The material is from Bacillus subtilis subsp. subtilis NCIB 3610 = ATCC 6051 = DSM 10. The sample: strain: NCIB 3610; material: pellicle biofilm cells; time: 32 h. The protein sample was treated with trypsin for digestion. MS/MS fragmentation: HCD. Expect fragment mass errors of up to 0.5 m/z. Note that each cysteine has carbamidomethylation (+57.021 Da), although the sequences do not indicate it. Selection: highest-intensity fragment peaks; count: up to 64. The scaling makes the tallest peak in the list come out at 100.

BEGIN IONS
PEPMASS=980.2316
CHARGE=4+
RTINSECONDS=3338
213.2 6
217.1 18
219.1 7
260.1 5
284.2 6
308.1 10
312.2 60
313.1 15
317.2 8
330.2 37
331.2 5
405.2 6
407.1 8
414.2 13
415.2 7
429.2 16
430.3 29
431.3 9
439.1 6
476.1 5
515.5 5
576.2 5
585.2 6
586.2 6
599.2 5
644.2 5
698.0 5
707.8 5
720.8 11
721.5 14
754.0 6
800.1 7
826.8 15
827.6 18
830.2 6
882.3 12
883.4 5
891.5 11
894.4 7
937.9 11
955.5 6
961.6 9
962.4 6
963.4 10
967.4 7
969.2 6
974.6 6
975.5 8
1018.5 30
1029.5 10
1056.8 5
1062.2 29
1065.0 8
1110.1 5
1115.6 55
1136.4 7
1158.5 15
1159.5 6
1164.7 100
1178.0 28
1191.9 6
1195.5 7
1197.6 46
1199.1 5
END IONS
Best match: DTIVFCMIGAANRDPEAFEQPDVFNIHREDLGIK
Confidence: 99%
Formula: C172H265N47O54S2
Calculated mass: 3916.8876 Da
Precursor mass error: +2.5 ppm
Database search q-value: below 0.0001
Source protein: Pulcherriminic acid synthase (cypX, O34926)
Residues: 301-334
Species: Bacillus subtilis
Measured neutral mass: 3916.897 Da
Stretches of unproven order: D1-T2, C6-G9, A10-D14, P15-E16, F18-D22, V23-I26, H27-D30, I33-K34
Peak annotations: 312.2 = b3-H2O, 330.2 = b3, 430.3 = y4, 1178.0 = y20²⁺, 217.1 = b2, 429.2 = b4, 720.8 = y12²⁺, 1029.5 = y17²⁺, 431.3 = y4 iso1, 961.6 = y25³⁺, 1065.0 = y18²⁺, 317.2 = y3, 967.4 = y8, 260.1 = y2, 576.2 = b5